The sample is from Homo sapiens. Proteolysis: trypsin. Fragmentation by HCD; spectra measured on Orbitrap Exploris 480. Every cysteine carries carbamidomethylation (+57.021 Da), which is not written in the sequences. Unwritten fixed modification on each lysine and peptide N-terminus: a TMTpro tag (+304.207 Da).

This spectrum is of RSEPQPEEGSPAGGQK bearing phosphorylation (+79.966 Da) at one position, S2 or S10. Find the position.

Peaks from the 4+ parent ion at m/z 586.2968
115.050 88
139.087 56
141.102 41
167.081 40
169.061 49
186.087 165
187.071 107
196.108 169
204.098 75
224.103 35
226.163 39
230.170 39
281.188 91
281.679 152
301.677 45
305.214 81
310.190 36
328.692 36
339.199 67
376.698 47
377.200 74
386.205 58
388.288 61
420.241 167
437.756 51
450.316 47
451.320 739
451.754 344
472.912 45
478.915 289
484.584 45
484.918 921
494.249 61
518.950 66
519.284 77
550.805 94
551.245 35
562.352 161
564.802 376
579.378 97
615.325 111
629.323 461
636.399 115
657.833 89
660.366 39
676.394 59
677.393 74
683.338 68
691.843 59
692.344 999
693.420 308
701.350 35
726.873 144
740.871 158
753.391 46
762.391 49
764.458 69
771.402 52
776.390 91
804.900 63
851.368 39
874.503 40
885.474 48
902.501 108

Compatible with b5++ at 451.754, b7++ at 564.802 and b8++ at 629.323: S10. Not compatible: S2. Answer: S10 (RSEPQPEEGS(+79.97)PAGGQK).

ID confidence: confident, 99%
Assigned peaks: int GG (115.05), int EG-H2O (169.06), int GQ (186.09), int EG (187.07), y1++ (226.16), y2-NH3++ (281.68), intact tag (305.21), y3-NH3++ (310.19), b3++ (339.20), y1 (451.32), b5++ (451.75), y2-NH3 (562.35), b7++ (564.80), y2 (579.38), b8++ (629.32), y3 (636.40), b9++ (657.83), b3-NH3 (660.37), y4-NH3 (676.39), b3 (677.39), b10-H3PO4++ (692.34), y4 (693.42), b11-H3PO4++ (740.87), y5 (764.46), b12-H3PO4++ (776.39), b13-H3PO4++ (804.90), a5 (874.50), b5-NH3 (885.47), b5 (902.50)